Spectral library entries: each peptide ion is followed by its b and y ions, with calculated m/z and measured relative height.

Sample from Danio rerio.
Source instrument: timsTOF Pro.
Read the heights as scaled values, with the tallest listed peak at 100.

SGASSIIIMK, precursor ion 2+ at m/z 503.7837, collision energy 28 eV
391.237 -> 100 (y3)
278.153 -> 74 (y2)
216.098 -> 59 (b3)
704.438 -> 51 (y6)
791.470 -> 46 (y7)
617.405 -> 38 (y5)
729.414 -> 33 (b8)
504.321 -> 29 (y4)
303.130 -> 18 (b4)
390.162 -> 14 (b5)
919.528 -> 14 (y9)
862.507 -> 12 (y8)
503.246 -> 12 (b6)
616.330 -> 8 (b7)

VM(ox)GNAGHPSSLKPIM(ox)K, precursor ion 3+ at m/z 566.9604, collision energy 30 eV
726.885 -> 100 (y14²⁺)
504.285 -> 82 (y4)
508.794 -> 62 (y9²⁺)
1016.581 -> 55 (y9)
294.148 -> 52 (y2)
800.403 -> 43 (y15²⁺)
632.380 -> 25 (y5)
247.111 -> 22 (b2)
698.374 -> 21 (y13²⁺)
641.353 -> 16 (y12²⁺)
407.232 -> 15 (y3)
683.293 -> 15 (b7)
577.324 -> 13 (y10²⁺)
919.528 -> 13 (y8)
460.268 -> 13 (y8²⁺)
304.133 -> 13 (b3)
546.234 -> 12 (b6)
605.834 -> 11 (y11²⁺)
489.213 -> 10 (b5)
477.709 -> 10 (b10²⁺)
390.677 -> 9 (b8²⁺)
534.251 -> 8 (b11²⁺)
434.193 -> 8 (b9²⁺)
832.496 -> 8 (y7)
646.824 -> 7 (b13²⁺)
316.694 -> 7 (y5²⁺)
703.366 -> 7 (b14²⁺)
745.464 -> 7 (y6)
418.175 -> 6 (b4)
416.752 -> 6 (y7²⁺)
342.150 -> 6 (b7²⁺)
954.410 -> 5 (b10)
598.298 -> 3 (b12²⁺)
1067.494 -> 3 (b11)
776.884 -> 3 (b15²⁺)
1153.640 -> 3 (y10)
1281.698 -> 2 (y12)
1195.589 -> 1 (b12)
1210.661 -> 1 (y11)

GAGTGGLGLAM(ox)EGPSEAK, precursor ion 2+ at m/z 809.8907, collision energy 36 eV
531.277 -> 100 (y5)
401.178 -> 77 (b6)
588.299 -> 67 (y6)
717.341 -> 62 (y7)
514.262 -> 61 (b7)
218.150 -> 56 (y2)
684.367 -> 55 (b9)
1105.519 -> 50 (y11)
347.193 -> 47 (y3)
755.405 -> 47 (b10)
935.414 -> 47 (y9)
287.135 -> 39 (b4)
864.377 -> 39 (y8)
571.283 -> 32 (b8)
1048.498 -> 30 (y10)
902.440 -> 15 (b11)
434.225 -> 14 (y4)

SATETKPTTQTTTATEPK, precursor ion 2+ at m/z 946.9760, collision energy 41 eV
490.214 -> 100 (b5)
646.341 -> 80 (y6)
1247.611 -> 54 (b12)
715.362 -> 48 (b7)
1403.738 -> 48 (y13)
618.309 -> 46 (b6)
373.208 -> 44 (y3)
545.293 -> 44 (y5)
389.167 -> 39 (b4)
976.495 -> 22 (y9)
244.166 -> 20 (y2)
474.256 -> 20 (y4)
848.436 -> 20 (y8)
1077.542 -> 19 (y10)
1275.643 -> 19 (y12)
816.410 -> 17 (b8)

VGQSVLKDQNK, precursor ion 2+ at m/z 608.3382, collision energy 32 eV
504.241 -> 100 (y4)
931.521 -> 80 (y8)
471.256 -> 78 (b5)
844.489 -> 77 (y7)
372.188 -> 65 (b4)
261.156 -> 58 (y2)
285.156 -> 55 (b3)
827.462 -> 43 (b8)
632.336 -> 33 (y5)
955.521 -> 14 (b9)
745.420 -> 13 (y6)
1116.601 -> 13 (y10)

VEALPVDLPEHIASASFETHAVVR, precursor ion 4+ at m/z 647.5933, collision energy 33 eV
300.155 -> 100 (b3)
229.118 -> 62 (b2)
444.293 -> 55 (y4)
682.399 -> 54 (y6)
602.309 -> 41 (y11²⁺)
811.442 -> 28 (y7)
827.421 -> 27 (y15²⁺)
523.275 -> 26 (y9²⁺)
479.759 -> 25 (y8²⁺)
637.828 -> 25 (y12²⁺)
373.256 -> 24 (y3)
341.703 -> 21 (y6²⁺)
510.292 -> 21 (b5)
1039.537 -> 21 (y19²⁺)
1203.612 -> 18 (y11)
875.947 -> 17 (y16²⁺)
657.359 -> 17 (b12²⁺)
990.003 -> 15 (y18²⁺)
932.489 -> 15 (y17²⁺)
694.370 -> 13 (y13²⁺)
406.225 -> 13 (y7²⁺)
600.817 -> 12 (b11²⁺)
558.793 -> 11 (y10²⁺)
413.239 -> 10 (b4)
291.180 -> 10 (y5²⁺)
274.187 -> 9 (y2)
762.900 -> 9 (y14²⁺)
1088.063 -> 8 (y20²⁺)
958.510 -> 8 (y8)
581.352 -> 7 (y5)
1274.649 -> 7 (y12)
609.361 -> 4 (b6)
724.388 -> 3 (b7)
1045.542 -> 3 (y9)
1116.580 -> 3 (y10)

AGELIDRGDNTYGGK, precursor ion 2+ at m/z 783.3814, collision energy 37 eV
261.156 -> 100 (y3)
927.453 -> 100 (b9)
371.193 -> 74 (b4)
258.108 -> 72 (b3)
754.337 -> 72 (y7)
525.267 -> 63 (y5)
811.358 -> 54 (y8)
484.277 -> 50 (b5)
755.405 -> 43 (b7)
967.459 -> 43 (y9)
639.310 -> 35 (y6)
424.219 -> 19 (y4)
1195.570 -> 19 (y11)
1305.607 -> 17 (b12)

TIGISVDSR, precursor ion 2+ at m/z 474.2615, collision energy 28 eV
733.384 -> 100 (y7)
563.278 -> 47 (y5)
262.151 -> 29 (y2)
377.178 -> 14 (y3)
272.160 -> 9 (b3)
476.246 -> 9 (y4)
846.468 -> 6 (y8)
676.362 -> 6 (y6)
472.277 -> 3 (b5)

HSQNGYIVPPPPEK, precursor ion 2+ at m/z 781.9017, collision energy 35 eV
664.366 -> 100 (y6)
470.261 -> 29 (y4)
567.314 -> 27 (y5)
800.369 -> 27 (b7)
524.221 -> 25 (b5)
899.437 -> 20 (b8)
373.208 -> 19 (y3)
467.200 -> 19 (b4)
276.155 -> 17 (y2)
225.098 -> 17 (b2)
1039.582 -> 14 (y9)
996.490 -> 10 (b9)
1093.542 -> 8 (b10)
687.284 -> 5 (b6)
763.435 -> 4 (y7)
876.519 -> 4 (y8)

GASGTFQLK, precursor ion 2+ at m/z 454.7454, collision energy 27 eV
693.393 -> 100 (y6)
388.255 -> 79 (y3)
273.119 -> 66 (b4)
260.197 -> 57 (y2)
780.425 -> 56 (y7)
535.324 -> 53 (y4)
521.235 -> 44 (b6)
374.167 -> 41 (b5)
636.372 -> 13 (y5)

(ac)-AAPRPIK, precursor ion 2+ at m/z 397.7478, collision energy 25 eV
681.441 -> 100 (y6)
610.404 -> 86 (y5)
438.246 -> 74 (b4)
648.383 -> 23 (b6)
357.250 -> 21 (y3)
535.299 -> 20 (b5)
282.145 -> 12 (b3)
513.351 -> 7 (y4)

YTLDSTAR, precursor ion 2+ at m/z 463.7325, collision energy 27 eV
434.236 -> 100 (y4)
549.263 -> 64 (y5)
763.394 -> 38 (y7)
662.347 -> 23 (y6)
265.118 -> 12 (b2)
347.204 -> 11 (y3)
246.156 -> 10 (y2)

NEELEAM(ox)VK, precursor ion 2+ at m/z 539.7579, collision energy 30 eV
835.423 -> 100 (y7)
373.135 -> 81 (b3)
393.217 -> 80 (y3)
706.380 -> 80 (y6)
464.254 -> 67 (y4)
244.093 -> 61 (b2)
593.296 -> 60 (y5)
246.181 -> 30 (y2)
615.262 -> 20 (b5)
964.466 -> 11 (y8)
486.219 -> 6 (b4)

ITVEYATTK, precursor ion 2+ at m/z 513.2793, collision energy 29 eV
583.309 -> 100 (y5)
712.351 -> 51 (y6)
811.420 -> 50 (y7)
606.313 -> 32 (b5)
420.245 -> 24 (y4)
248.160 -> 21 (y2)
349.208 -> 21 (y3)
443.250 -> 20 (b4)
215.139 -> 15 (b2)
912.467 -> 10 (y8)